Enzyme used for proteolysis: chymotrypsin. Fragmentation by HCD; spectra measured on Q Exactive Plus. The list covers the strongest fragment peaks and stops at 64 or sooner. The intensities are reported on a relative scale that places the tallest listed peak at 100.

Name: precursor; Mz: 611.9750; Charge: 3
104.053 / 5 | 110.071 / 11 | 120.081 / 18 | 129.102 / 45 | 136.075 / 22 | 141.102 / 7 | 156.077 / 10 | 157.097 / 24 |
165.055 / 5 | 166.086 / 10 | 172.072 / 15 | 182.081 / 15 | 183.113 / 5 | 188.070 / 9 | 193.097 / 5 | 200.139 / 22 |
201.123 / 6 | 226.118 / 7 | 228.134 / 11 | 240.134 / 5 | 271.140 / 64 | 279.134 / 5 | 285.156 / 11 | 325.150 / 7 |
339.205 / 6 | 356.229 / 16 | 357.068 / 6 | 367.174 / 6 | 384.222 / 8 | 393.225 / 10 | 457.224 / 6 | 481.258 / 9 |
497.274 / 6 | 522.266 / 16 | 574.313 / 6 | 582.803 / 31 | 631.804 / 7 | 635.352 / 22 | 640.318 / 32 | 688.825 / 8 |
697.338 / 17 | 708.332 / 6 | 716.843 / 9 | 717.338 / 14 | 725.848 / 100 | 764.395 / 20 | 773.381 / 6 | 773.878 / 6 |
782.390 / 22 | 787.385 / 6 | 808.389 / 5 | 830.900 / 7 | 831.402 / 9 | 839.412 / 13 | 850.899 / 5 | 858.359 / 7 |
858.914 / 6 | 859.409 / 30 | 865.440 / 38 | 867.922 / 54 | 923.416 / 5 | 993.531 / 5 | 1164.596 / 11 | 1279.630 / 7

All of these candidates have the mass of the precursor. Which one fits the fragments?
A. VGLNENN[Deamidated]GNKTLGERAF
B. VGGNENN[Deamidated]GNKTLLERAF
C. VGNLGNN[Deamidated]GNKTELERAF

C - VGNLGNN[Deamidated]GNKTELERAF. Counting the matched b and y ions gives 8 for A, 7 for B and 20 for C.

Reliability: secure, 99%
Identified fragments: 120.081 -> Imm-F, 129.102 -> a2, 157.097 -> b2, 166.086 -> y1, 172.072 -> int(GN), 200.139 -> int(NL-CO), 228.134 -> int(NL), 271.140 -> b3, 285.156 -> int(GNL), 356.229 -> a4, 384.222 -> b4, 393.225 -> y3, 497.274 -> y8 2+, 522.266 -> y4, 582.803 -> y10 2+, 631.804 -> y11-NH3 2+, 635.352 -> y5, 640.318 -> y11 2+, 688.825 -> y12-NH3 2+, 697.338 -> y12 2+, 716.843 -> y13-H2O 2+, 717.338 -> y13-NH3 2+, 725.848 -> y13 2+, 764.395 -> y6, 773.381 -> y14-H2O 2+, 773.878 -> y14-NH3 2+, 782.390 -> y14 2+, 830.900 -> y15-NH3 2+, 831.402 -> y15-NH3 2+ isotope, 839.412 -> y15 2+, 858.914 -> y16-H2O 2+, 859.409 -> y16-NH3 2+, 865.440 -> y7, 867.922 -> y16 2+, 993.531 -> y8, 1164.596 -> y10, 1279.630 -> y11